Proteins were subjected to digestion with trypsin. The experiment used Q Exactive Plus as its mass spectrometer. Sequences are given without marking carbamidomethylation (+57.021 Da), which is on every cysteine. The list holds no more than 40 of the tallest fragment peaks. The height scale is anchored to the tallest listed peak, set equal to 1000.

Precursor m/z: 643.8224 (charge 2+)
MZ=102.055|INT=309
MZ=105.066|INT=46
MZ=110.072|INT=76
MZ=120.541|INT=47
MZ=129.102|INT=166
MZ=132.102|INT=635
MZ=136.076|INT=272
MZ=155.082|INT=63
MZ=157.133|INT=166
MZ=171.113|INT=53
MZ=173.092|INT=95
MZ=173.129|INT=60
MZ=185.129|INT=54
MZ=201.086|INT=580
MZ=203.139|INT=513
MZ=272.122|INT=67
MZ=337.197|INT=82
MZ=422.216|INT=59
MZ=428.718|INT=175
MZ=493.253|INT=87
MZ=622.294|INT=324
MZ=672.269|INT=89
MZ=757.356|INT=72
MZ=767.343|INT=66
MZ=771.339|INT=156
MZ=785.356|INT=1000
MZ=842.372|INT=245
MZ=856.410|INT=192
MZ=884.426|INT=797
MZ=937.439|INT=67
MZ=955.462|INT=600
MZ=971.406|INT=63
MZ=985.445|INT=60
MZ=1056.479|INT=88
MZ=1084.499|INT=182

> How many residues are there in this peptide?
The peptide has 13 residues.

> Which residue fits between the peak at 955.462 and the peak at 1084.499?
The peaks are 129.037 apart, matching glutamate (E) with residue mass 129.043.

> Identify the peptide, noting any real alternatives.
1. IGGHGAEYVAEAL - 0.99

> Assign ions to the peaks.
m/z 102.055: imm E
m/z 110.072: imm H
m/z 132.102: y1
m/z 136.076: imm Y
m/z 171.113: b2
m/z 173.092: internal-AE-28
m/z 185.129: y2-18
m/z 201.086: internal-AE
m/z 203.139: y2
m/z 272.122: internal-AEA
m/z 422.216: b5
m/z 493.253: b6
m/z 622.294: b7
m/z 767.343: b8-18
m/z 785.356: b8
m/z 884.426: b9
m/z 955.462: b10
m/z 1084.499: b11